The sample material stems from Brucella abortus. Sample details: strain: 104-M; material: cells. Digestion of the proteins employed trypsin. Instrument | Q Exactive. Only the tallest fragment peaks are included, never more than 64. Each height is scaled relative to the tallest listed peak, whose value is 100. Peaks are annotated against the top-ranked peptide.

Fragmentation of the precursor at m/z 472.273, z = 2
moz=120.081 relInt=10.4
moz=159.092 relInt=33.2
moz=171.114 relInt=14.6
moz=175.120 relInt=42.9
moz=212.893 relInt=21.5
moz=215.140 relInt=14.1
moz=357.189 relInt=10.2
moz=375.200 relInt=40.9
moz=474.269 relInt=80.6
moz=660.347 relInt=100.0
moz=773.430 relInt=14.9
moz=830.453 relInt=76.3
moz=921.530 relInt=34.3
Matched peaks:
- y1, 175.120
- y3, 375.200
- y4, 474.269
- y5, 660.347
- y6, 773.430
- y7, 830.453
- b2, 171.114
- y3-H2O, 357.189
- immonium W, 159.092
Best hit: LGLWVAER [99%]
Elemental formula: C44H70N12O11 | Monoisotopic mass: 942.5287 Da | Explained intensity: 84% | Cleavages seen: 6 of 7 | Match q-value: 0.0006 | Protein match: DUF1476 domain-containing protein (BruAb1_0856, Q57DR2) | Organism: Brucella abortus | Neutral mass: 942.531 Da | Peptide ends: one end was not made by the enzyme